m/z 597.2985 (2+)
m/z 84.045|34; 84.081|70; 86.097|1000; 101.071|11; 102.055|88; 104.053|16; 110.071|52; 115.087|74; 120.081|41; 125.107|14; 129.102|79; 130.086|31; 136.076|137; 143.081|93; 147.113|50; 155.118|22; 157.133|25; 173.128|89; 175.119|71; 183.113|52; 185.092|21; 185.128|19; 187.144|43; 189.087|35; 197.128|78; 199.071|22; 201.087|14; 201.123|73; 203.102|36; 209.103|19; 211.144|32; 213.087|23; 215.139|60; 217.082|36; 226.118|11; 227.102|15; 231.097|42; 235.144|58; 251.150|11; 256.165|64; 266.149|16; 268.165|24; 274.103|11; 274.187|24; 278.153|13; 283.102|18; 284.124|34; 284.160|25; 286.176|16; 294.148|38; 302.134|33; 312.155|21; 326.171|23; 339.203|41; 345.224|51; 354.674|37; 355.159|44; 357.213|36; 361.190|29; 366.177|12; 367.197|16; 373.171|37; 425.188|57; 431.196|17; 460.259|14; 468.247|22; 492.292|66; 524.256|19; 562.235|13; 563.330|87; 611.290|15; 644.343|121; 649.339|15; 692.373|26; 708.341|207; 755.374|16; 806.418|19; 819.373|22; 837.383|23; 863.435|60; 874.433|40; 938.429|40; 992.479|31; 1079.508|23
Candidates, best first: {"AAITEPSVM[Oxidation]MK": "uncertain, 50%", "AAITEPSVMM[Oxidation]K": "uncertain, 45%"}
Positional isomers that this scan does not fully resolve.
Precursor neutral mass: 1192.582 Da
Assignments (top candidate): 147.11 (y_1), 278.15 (y_2), 425.19 (y_3), 524.26 (y_4), 611.29 (y_5), 708.34 (y_6), 354.67 (y_6^2), 837.38 (y_7), 938.43 (y_8), 143.08 (b_2), 256.17 (b_3), 357.21 (b_4), 129.10 (y_1-H2O), 130.09 (y_1-NH3), 361.19 (y_3-CH4SO), 460.26 (y_4-CH4SO), 644.34 (y_6-CH4SO), 819.37 (y_7-H2O), 874.43 (y_8-CH4SO), 339.20 (b_4-H2O), 468.25 (b_5-H2O), 115.09 (a_2), 157.13 (int. AI-CO), 185.09 (int. PS), 185.13 (int. AI), 187.14 (int. IT-CO), 197.13 (int. IT-H2O), 203.10 (int. TE-CO), 213.09 (int. TE-H2O), 215.14 (int. IT), 227.10 (int. EP), 231.10 (int. TE), 266.15 (int. PSV-H2O), 268.17 (int. AIT-H2O), 284.16 (int. PSV), 286.18 (int. AIT), 431.20 (int. PSVM[Oxidation]), 562.24 (int. PSVM[Oxidation]M), 84.05 (imm E-H2O), 84.08 (imm K-NH3), 86.10 (imm L/I), 102.06 (imm E), 104.05 (imm M)

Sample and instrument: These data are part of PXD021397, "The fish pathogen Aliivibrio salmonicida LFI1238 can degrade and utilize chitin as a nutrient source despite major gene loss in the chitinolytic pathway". The sample comes from Aliivibrio salmonicida LFI1238. Conditions of this sample: strain: LFI1238; medium: minimal medium with 1% beta-chitin as sole carbon source; time: mid-exponential phase. The proteins were cleaved with trypsin. How were the spectra acquired? On Q Exactive, using HCD.